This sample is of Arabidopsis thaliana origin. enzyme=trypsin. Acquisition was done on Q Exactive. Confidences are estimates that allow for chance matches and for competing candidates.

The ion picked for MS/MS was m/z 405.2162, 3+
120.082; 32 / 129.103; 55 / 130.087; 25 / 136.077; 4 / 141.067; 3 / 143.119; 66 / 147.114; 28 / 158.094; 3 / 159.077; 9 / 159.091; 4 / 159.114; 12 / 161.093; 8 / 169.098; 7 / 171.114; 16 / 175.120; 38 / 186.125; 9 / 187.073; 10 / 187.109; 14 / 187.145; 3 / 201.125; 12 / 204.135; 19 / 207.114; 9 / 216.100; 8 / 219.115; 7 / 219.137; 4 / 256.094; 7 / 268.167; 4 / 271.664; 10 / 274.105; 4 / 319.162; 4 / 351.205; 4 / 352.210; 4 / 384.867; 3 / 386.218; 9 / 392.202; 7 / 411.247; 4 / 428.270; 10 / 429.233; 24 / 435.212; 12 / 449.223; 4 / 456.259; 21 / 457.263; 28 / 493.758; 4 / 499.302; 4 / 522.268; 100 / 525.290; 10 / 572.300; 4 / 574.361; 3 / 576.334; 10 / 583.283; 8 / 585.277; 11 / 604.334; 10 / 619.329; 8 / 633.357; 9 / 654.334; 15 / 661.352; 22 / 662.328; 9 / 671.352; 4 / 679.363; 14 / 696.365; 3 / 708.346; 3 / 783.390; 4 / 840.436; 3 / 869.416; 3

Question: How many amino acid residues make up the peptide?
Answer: It has 11 residues.

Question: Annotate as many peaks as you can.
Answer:
mz,ion
175.12,y1 +R
428.27,y3 +PR
271.66,y4^2+ +N
671.35,y5 +E
429.23,y7^2+ +SV
493.76,y8^2+ +E
522.27,y9^2+ +G
171.11,b2 +AV
158.09,y1-NH3
411.25,y3-NH3
525.29,y4-NH3
654.33,y5-NH3
840.44,y7-NH3
143.12,a2
256.09,internal GES-H2O
274.11,internal GES

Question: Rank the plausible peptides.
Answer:
- AVGESVENPRR, secure, 99%

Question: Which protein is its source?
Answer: Bifunctional UDP-glucose 4-epimerase and UDP-xylose 4-epimerase 1 (UGE1, Q42605), residues 95 to 105; the same sequence is also encoded elsewhere (other genes: 1).

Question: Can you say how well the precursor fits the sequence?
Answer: The deviation from the calculated m/z of 405.2143 is +4.7 ppm.

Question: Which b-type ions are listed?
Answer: b2.